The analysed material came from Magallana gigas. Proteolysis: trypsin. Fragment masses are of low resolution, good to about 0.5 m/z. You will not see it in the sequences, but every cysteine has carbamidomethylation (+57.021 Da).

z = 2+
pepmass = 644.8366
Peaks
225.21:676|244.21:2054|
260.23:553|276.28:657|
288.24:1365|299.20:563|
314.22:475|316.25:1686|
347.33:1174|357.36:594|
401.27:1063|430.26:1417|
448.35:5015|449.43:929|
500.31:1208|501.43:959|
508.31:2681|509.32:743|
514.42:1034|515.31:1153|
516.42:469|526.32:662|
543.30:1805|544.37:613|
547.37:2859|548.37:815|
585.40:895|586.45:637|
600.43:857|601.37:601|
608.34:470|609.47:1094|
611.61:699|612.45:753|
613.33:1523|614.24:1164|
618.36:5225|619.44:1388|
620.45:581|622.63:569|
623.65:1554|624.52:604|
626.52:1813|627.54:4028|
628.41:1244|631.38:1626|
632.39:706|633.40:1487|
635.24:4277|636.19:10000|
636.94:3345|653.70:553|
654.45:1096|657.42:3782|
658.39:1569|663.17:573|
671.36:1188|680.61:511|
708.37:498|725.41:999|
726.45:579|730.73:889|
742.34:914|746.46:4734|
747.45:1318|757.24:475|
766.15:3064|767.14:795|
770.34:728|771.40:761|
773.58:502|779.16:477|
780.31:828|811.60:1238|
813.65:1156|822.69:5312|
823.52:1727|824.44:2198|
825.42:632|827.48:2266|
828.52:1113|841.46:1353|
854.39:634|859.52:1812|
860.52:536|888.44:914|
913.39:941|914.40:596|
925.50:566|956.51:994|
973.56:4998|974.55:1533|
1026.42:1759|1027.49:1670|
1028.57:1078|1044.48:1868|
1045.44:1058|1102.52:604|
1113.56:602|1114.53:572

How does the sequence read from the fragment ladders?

At charge 2+, a precursor m/z of 644.8366 gives a neutral mass of 1287.659 Da.

y ions in order from the C-terminus, measured from water plus a proton (19.018):
y2 276.28: +257.26 = a gap that fits A + W, or C(+57.02) + P, or E + K/Q, or R + T (order open)
y3 347.33: +71.05 = A
y4 448.35: +101.02 = T
y5 547.37: +99.02 = V
y6 618.36: +70.99 = A
y7 746.46: +128.10 = K/Q
y8 859.52: +113.06 = L/I
y9 973.56: +114.04 = N
From the last y ion to the intact peptide (MH+): 315.11 = a gap that fits E + W (order open)

Starting from a proton (1.007), the b series reads from the N-terminus:
b2 316.25: +315.24 = a gap that fits E + W (order open)
b4 543.30: +227.05 = a gap that fits A + R, or K/Q + V, or L/I + N (order open)
b5 671.36: +128.06 = K/Q
b6 742.34: +70.98 = A
b7 841.46: +99.12 = V

Result: <315.24>NL(K/Q)AVTA<257.26>, incomplete where a mass is shown. L stands for leucine or isoleucine, which have the same mass.

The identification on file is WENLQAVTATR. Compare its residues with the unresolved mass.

Gap 315.24 -> WE (315.122)
Gap 257.26 -> TR (257.149)
Its calculated mass is 1287.657 Da, and the precursor gives 1287.659.

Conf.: 0.99
Fragment assignments:
636.19 → precursor-18^2
618.36 → y6
448.35 → y4
973.56 → y9
746.46 → y7
547.37 → y5
824.44 → b7-17
859.52 → y8
543.30 → b4
316.25 → b2
974.55 → y9 iso1
619.44 → y6 iso1
288.24 → a2
841.46 → b7
747.45 → y7 iso1
671.36 → b5
347.33 → y3
515.31 → a4
725.41 → b6-17
956.51 → y9-17
449.43 → y4 iso1
742.34 → b6
600.43 → y6-18
548.37 → y5 iso1
526.32 → b4-17
276.28 → y2
825.42 → b7-17 iso1
544.37 → b4 iso1
726.45 → b6-17 iso1
925.50 → b8-17
860.52 → y8 iso1